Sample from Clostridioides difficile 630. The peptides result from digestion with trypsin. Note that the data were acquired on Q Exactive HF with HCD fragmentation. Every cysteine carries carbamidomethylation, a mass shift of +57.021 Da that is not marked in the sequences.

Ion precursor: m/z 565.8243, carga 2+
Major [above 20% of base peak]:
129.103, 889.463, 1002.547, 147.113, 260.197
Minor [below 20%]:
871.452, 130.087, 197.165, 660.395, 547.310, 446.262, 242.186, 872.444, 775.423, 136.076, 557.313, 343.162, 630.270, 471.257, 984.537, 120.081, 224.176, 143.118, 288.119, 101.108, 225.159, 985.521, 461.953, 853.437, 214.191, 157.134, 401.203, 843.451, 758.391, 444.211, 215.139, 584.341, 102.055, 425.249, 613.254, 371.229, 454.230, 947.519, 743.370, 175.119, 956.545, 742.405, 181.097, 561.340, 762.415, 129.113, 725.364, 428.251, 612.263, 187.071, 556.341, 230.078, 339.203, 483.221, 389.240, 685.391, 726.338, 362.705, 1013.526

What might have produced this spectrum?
{"KINDLTGELK": "99%"}

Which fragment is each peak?
101.108: a1, 102.055: Imm-E, 129.103: y1-H2O, 130.087: y1-NH3, 147.113: y1, 187.071: int(GE), 214.191: a2, 215.139: int(LT), 224.176: b2-H2O, 225.159: b2-NH3, 230.078: int(ND), 242.186: b2, 260.197: y2, 288.119: int(TGE), 339.203: b3-NH3, 343.162: int(IND), 362.705: b7-H2O 2+, 371.229: y3-H2O, 389.240: y3, 401.203: int(LTGE), 428.251: y4-H2O, 444.211: int(NDLT), 446.262: y4, 454.230: b4-NH3, 471.257: b4, 547.310: y5, 557.313: prec-NH3 2+, 584.341: b5, 660.395: y6, 685.391: b6, 742.405: b7, 758.391: y7-NH3, 775.423: y7, 853.437: b8-H2O, 871.452: b8, 872.444: y8-NH3, 889.463: y8, 956.545: a9, 984.537: b9, 985.521: y9-NH3, 1002.547: y9

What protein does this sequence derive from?
Aminotransferase (CD630_25150, Q182K1), residues 349 to 358.